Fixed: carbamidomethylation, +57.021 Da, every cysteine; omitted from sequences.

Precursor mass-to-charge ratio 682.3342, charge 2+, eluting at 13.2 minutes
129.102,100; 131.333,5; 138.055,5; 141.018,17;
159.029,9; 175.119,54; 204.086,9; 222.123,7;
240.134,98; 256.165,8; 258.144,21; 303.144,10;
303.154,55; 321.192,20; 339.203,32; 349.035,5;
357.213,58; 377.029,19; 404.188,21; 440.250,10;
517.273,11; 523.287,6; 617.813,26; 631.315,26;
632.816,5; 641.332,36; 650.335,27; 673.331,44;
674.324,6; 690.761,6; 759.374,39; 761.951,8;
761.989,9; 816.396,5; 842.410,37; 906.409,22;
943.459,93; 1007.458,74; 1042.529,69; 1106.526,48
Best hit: EKVTM[Oxidation]QNLNDR
Conf.: very high, 99%
Also possible: none found
Modifications: oxidation on M5 | Calculated monoisotopic mass: 1362.6562 Da | Explained intensity: 75% | Backbone bonds with an ion: 9 of 10 | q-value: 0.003 | Neutral mass: 1362.654 Da | Specificity: one end was not made by the enzyme | Order not fixed by the main ion series: N9-D10
Ion assignments: y1 at 175.119, b2-H2O at 240.134, b2 at 258.144, b5^2 at 303.154, b3-H2O at 339.203, b3 at 357.213, y3 at 404.188, b4-H2O at 440.250, y4 at 517.273, y10^2 at 617.813, y5 at 631.315, parent-CH4SO^2 at 650.335, parent-H2O^2 at 673.331, y6 at 759.374, y7-CH4SO at 842.410, y7 at 906.409, b8-NH3 at 943.459, y8 at 1007.458, y9-CH4SO at 1042.529, y9 at 1106.526

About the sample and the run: Sample conditions: material: paint reconstruction (mock-up). Protease: trypsin. Tandem mass spectra were obtained by HCD.